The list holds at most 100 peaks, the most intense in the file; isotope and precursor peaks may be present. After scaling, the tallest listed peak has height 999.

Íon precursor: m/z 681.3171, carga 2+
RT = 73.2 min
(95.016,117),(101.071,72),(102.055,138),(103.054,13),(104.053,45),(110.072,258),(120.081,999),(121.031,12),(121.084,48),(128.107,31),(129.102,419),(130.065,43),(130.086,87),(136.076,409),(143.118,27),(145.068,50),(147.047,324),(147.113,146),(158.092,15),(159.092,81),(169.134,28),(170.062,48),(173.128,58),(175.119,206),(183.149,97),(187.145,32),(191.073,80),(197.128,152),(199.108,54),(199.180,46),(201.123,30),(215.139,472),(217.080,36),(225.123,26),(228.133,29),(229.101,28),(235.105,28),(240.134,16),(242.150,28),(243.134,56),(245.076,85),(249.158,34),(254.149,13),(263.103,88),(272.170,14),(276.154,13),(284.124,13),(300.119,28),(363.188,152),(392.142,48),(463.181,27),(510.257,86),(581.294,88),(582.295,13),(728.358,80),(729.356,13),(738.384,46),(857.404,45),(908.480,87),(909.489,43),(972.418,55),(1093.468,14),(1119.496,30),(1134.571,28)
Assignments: 147.113 (y1+), 276.154 (y2+), 363.188 (y3+), 510.257 (y4+), 581.294 (y5+), 728.358 (y6+), 857.404 (y7+), 972.418 (y8+), 1119.496 (y9+), 243.134 (b2+), 129.102 (y1-H2O+), 130.086 (y1-NH3+), 225.123 (b2-H2O+), 102.055 (a1+), 215.139 (a2+), 217.080 (int SE), 245.076 (int DE), 263.103 (int FD), 392.142 (int FDE), 463.181 (int DEFA), 120.081 (immonium F), 121.084 (immonium F M+1), 582.295 (y5+ M+1), 729.356 (y6+ M+1)
Possible sequences:
  ELFDEFAFSEK	very high
Formula: C64H88N12O21; Precursor mass error: +0.7 ppm; Bond coverage: 9 of 10; Measured neutral mass: 1360.620 Da

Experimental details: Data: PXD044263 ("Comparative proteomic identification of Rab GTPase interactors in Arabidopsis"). This one is from Arabidopsis thaliana. Recorded for this sample: strain: Col-0; material: roots; treatment: naphthyl acetic acid; dose: 5 µM; time: 3 days after treatment (17 days growth); medium: 0.3x Murashige and Skoog, 1% sucrose, liquid; extract: anti-GFP co-immunoprecipitation of crosslinked microsomes. For digestion, trypsin was used. The instrument was Q Exactive.